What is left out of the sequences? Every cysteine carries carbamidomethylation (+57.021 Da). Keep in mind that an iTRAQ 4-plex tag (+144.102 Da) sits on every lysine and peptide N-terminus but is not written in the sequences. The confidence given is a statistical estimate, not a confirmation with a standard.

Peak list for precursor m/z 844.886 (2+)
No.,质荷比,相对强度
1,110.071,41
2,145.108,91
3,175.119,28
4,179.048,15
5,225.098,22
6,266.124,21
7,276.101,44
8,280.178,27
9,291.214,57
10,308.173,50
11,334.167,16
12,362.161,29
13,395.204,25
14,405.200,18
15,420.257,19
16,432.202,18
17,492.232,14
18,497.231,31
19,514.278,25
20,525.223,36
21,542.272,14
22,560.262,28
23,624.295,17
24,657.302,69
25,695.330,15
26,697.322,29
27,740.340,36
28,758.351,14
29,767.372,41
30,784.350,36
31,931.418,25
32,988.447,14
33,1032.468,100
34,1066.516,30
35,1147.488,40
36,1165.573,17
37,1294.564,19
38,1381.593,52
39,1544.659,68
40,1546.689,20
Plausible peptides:
  YSFDTFSHQRPC (very high)
Molecular formula: C72[13C]3H105N20[15N]O22S
Peptide ends: one end was not made by the enzyme
Stretches of unproven order: none
Ions assigned:
110.07: imm H
145.11: whole tag
179.05: y1
225.10: int(SH)
266.12: int(HQ)
276.10: y2
280.18: a1
308.17: b1
395.20: b2
432.20: y3
514.28: a3
542.27: b3
560.26: y4
657.30: b4
697.32: y5
740.34: b5-H2O
758.35: b5
784.35: y6
931.42: y7
1032.47: y8
1147.49: y9
1294.56: y10
1381.59: y11

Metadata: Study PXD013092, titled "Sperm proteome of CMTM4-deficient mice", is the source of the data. Biological source: Mus musculus. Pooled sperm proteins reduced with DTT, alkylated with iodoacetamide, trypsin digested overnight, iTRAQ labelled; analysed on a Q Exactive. Sample details: material: sperm; itraq mix: Cmtm4 knockout and wild type. Digestion was done with trypsin. Measured on Q Exactive.